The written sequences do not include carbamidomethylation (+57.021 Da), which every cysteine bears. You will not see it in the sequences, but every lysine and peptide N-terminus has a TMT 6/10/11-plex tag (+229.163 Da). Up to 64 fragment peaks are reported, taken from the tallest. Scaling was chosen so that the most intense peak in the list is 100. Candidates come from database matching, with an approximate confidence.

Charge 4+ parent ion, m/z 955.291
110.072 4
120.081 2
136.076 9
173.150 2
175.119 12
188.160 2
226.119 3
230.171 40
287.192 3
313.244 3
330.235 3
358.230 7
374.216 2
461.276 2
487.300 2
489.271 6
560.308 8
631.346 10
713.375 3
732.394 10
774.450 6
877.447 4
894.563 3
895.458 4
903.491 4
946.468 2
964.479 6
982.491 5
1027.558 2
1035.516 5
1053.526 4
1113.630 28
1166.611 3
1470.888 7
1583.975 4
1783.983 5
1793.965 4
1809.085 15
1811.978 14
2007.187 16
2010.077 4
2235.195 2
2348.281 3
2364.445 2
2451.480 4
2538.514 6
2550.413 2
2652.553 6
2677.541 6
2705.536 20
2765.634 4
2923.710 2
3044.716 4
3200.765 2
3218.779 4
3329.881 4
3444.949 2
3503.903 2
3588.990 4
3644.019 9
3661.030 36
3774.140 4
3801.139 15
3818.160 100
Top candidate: GAMAATYSALNSSKPTPQLKPIESSILAQR
Estimated probability: 0.99
PTMs: only the fixed ones
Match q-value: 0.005
From protein: Ribosomal protein S6 kinase alpha-1 (RPS6KA1, Q15418)
Protein positions: 696-725
Organism: Homo sapiens
Peak identities: 3818.16 = precursor; 230.17 = intact tag; 1113.63 = y10; 2705.54 = b20; 2007.19 = y16; 1809.09 = y14; 1811.98 = b14; 175.12 = y1; 732.39 = b6; 631.35 = b5; 3644.02 = b29; 136.08 = immonium Y; 560.31 = b4; 1470.89 = y11; 358.23 = b2; 774.45 = y7; 964.48 = b8-H2O; 2652.55 = y20; 489.27 = b3; 2538.51 = y19; 2677.54 = a20; 982.49 = b8; 1783.98 = a14; 1035.52 = b9-H2O; 3218.78 = b25; 1053.53 = b9; 2010.08 = b16; 2451.48 = y18; 3044.72 = b23; 3329.88 = y27; 2765.63 = y21; 877.45 = b7-H2O; 1793.97 = b14-H2O; 903.49 = y8; 895.46 = b7; 1583.98 = y12; 1166.61 = b10; 287.19 = b1; 2348.28 = b19; 894.56 = internal PTPQLK; 226.12 = internal PQ; 330.24 = a2; 2235.20 = b18; 3444.95 = b27; 2923.71 = y23; 374.22 = y3; 2364.45 = y17; 487.30 = y4; 3200.77 = b25-H2O; 461.28 = a3

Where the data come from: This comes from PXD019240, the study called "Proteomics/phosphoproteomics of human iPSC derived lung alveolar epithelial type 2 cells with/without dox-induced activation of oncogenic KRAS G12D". Sample from Homo sapiens. Sample conditions: strain: iPSC line with NKX2-1 GFP and SFTPC tdTomato reporters; material: iPSC-derived alveolar epithelial type 2 cells; genotype: doxycycline-inducible KRAS G12D in AAVS1; extract: whole proteome; tmt mix: doxycycline vs vehicle. The proteins underwent trypsin digestion. Tandem mass spectra were obtained on Q Exactive HF-X. Fragment m/z values are singly charged equivalents where a charge could be assigned, and as recorded otherwise.